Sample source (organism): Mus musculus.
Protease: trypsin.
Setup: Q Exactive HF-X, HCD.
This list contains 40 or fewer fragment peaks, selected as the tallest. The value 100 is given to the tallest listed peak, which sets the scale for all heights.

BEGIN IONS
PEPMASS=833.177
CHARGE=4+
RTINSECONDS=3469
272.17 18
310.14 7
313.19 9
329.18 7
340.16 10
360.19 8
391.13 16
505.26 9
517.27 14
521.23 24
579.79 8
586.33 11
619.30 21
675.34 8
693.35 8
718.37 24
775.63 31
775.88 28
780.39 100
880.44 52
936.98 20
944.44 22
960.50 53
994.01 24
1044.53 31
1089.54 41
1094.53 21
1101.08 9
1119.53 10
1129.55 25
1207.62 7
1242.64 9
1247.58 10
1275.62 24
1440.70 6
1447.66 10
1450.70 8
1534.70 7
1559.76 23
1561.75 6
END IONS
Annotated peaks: y5+ at 675.34 | y9+ at 1119.53 | y10+ at 1247.58 | y13+ at 1559.76 | y13++ at 780.39 | y15++ at 880.44 | y16++ at 936.98 | y17++ at 994.01 | y18++ at 1044.53 | y19++ at 1101.08 | b11+ at 1129.55 | b12+ at 1242.64 | b14-NH3+ at 1440.70 | internal PPD at 310.14 | internal PSK at 313.19 | internal LTN at 329.18
First choice: GKPPDVSTEAFLTNLSIPSKQEESVENKER, probability 90%
Formula: C143H233N39O52 | Calculated monoisotopic mass: 3328.6787 Da | Matched intensity: 45% | Source protein: PHD finger protein 3 (Phf3, B2RQG2) | Protein positions: 1540-1569 | Measured neutral mass: 3328.679 Da | Stretches of unproven order: G1-F11, S16-I17, P18-K20, E22-V25, E26-R30